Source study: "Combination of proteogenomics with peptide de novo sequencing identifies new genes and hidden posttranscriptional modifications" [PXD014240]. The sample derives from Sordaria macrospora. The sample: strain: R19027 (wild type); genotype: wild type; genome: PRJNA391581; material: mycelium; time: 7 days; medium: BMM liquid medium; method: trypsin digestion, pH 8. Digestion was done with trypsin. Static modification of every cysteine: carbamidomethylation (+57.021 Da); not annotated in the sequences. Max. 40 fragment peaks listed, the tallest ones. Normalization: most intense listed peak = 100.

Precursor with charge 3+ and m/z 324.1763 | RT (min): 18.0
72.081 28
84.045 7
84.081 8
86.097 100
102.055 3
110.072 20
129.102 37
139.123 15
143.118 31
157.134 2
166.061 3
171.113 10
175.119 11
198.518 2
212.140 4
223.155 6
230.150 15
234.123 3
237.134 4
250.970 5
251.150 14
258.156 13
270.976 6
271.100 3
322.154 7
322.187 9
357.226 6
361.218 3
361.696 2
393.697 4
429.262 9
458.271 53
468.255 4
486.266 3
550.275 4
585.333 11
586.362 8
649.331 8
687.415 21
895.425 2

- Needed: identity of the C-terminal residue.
  Arginine [R].

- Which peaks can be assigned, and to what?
  y1: 175.119
y2: 322.154
y4: 550.275
y5: 649.331
y6^2: 393.697
b3: 322.187
y2-CH4SO: 258.156
y3-CH4SO: 357.226
y4-CH4SO: 486.266
y5-CH4SO: 585.333
a2: 157.134
imm(V): 72.081
imm(E-H2O): 84.045
imm(L/I): 86.097
imm(E): 102.055
imm(H): 110.072

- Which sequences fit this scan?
  1. ALHVEVM[Oxidation]R (near certain)
Likely co-fragmented peptide: LGITKPSVR/3 at m/z 324.21, with b2 171.113, y3 361.218, y4 458.271, y5 586.362, y6 687.415